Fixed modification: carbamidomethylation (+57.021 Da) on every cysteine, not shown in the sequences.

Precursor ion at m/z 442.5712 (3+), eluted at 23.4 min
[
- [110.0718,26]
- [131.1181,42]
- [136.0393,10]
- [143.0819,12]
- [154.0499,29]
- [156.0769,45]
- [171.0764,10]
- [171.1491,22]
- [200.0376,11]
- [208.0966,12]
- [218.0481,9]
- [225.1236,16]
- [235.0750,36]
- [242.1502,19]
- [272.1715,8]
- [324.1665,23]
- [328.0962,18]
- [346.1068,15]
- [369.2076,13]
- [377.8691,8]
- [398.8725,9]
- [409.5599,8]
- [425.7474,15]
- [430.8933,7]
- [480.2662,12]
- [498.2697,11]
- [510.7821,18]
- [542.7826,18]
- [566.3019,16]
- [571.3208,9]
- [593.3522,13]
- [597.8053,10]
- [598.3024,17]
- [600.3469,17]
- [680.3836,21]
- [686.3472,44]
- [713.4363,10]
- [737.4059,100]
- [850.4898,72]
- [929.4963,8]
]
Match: LQSM(+15.99)LGSLRPAH
Conf.: 0.99
Other candidates: -
Formula: C56H96N18O17S
Explained intensity: 58%
Backbone bonds with an ion: 8 of 11
From protein: Tetratricopeptide repeat protein 5 (TTC5, Q8N0Z6)
Residues: 289-300
Organism: Homo sapiens
Labelled peaks:
  737.4059 y7
  850.4898 y8
  156.0769 y1
  235.0750 int. SM(+15.99)
  110.0718 immonium H
  324.1665 y3
  680.3836 y6
  242.1502 b2
  542.7826 y10++
  510.7821 y10-CH4SO++
  598.3024 y11-NH3++
  225.1236 b2-NH3
  425.7474 y8++
  593.3522 y5
  369.2076 y7++
  480.2662 y4
  597.8053 y11-H2O++

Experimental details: Sample species: Homo sapiens. Fragmentation = HCD.